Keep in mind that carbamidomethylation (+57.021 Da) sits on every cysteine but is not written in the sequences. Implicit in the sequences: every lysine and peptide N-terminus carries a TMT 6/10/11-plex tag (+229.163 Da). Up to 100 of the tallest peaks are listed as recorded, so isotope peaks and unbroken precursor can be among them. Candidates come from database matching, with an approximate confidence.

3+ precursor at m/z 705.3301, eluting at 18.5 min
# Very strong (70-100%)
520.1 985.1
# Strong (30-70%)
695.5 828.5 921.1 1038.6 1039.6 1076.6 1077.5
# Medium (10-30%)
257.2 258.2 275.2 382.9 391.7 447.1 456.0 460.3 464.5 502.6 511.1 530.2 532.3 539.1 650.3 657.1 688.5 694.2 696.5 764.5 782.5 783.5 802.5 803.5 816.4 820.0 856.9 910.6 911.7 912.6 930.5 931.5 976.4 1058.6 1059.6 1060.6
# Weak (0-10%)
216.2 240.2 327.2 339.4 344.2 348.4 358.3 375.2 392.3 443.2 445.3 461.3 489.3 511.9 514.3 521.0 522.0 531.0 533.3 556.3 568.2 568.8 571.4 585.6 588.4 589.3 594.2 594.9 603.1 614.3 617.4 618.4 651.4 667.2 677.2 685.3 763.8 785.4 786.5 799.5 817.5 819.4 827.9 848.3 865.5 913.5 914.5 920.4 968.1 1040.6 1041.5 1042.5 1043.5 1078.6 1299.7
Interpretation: QSSYSQQPYNNQGQQQ
Conf.: 99%
Alternatives: -
Calculated monoisotopic mass: 2112.9664 Da
Error: +1.0 ppm
Share of listed intensity explained: 41%
Organism: Homo sapiens
Precursor neutral mass: 2112.968 Da
Residues whose order the peaks leave open: P8-Y9, G13-Q14
Assigned peaks: 257.2 y2-H2O; 275.2 y2; 358.3 b1; 445.3 b2; 456.0 b6++; 460.3 y4; 461.3 y4 isotope; 514.3 b3-H2O; 520.1 b7++; 532.3 b3; 533.3 b3 isotope; 588.4 y5; 589.3 y5 isotope; 650.3 b9++; 695.5 b4; 696.5 b4 isotope; 782.5 b5; 783.5 b5 isotope; 799.5 y7-NH3; 816.4 y7; 817.5 y7 isotope; 827.9 b12++; 910.6 b6; 911.7 b14-H2O++; 1038.6 b7; 1059.6 y9-NH3; 1060.6 y9-NH3 isotope; 1076.6 y9

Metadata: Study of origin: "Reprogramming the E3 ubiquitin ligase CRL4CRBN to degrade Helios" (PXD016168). Origin (species): Homo sapiens. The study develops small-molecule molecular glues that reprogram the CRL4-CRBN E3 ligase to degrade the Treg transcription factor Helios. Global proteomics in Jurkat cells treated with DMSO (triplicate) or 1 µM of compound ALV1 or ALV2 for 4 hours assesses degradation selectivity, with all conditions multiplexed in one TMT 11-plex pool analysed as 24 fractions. Recorded for this sample: run type: fraction series; strain: Jurkat; material: cells; health: T-cell acute lymphoblastic leukemia cell line; time: 4 hours; tmt channels: vehicle (DMSO) x3, ALV1 1 µM, ALV2 1 µM; fraction: 12. The protein sample was treated with trypsin for digestion. Acquisition details: instrument Orbitrap Fusion Lumos, fragmentation CID. Low-resolution MS/MS; allow 0.5 m/z on fragment masses.